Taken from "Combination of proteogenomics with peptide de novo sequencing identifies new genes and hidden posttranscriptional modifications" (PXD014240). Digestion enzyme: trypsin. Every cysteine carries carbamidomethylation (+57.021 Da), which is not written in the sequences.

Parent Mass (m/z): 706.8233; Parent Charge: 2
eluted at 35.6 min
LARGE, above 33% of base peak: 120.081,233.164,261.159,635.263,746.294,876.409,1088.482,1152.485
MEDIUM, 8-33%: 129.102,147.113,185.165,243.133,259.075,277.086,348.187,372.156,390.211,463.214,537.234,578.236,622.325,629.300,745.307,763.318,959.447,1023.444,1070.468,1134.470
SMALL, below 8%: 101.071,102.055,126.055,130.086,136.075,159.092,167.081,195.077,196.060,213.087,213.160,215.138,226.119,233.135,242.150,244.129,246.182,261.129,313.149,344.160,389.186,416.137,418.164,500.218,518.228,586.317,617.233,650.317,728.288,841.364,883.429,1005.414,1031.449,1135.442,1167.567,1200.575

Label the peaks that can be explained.
147.113 -> y1 +K | 348.187 -> y3 +SN | 463.214 -> y4 +D | 578.236 -> y5 +D | 635.263 -> y6 +G | 763.318 -> y7 +Q | 876.409 -> y8 +L | 1023.444 -> y9 +M(+15.99) | 261.159 -> b2 +FL | 537.234 -> b4 +EM(+15.99) | 650.317 -> b5 +L | 1152.485 -> b10 | 129.102 -> y1-H2O | 130.086 -> y1-NH3 | 244.129 -> y2-NH3 | 745.307 -> y7-H2O | 746.294 -> y7-NH3 | 959.447 -> y9-CH4SO | 1005.414 -> y9-H2O | 1088.482 -> y10-CH4SO | 1134.470 -> b10-H2O | 1135.442 -> b10-NH3 | 233.164 -> a2 | 622.325 -> a5 | 215.138 -> LE-CO internal | 242.150 -> LQ internal | 243.133 -> LE internal | 259.075 -> EM(+15.99)-H2O internal | 261.129 -> M(+15.99)L internal | 277.086 -> EM(+15.99) internal | 389.186 -> M(+15.99)LQ internal | 416.137 -> QGDD internal | 518.228 -> EM(+15.99)LQ internal | 101.071 -> imm(Q) | 102.055 -> imm(E) | 120.081 -> imm(F)

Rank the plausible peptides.
1. FLEM(+15.99)LQGDDSNK (confidence 99%)

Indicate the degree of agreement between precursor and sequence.
The error is +2.2 ppm relative to the theoretical m/z of 706.8217.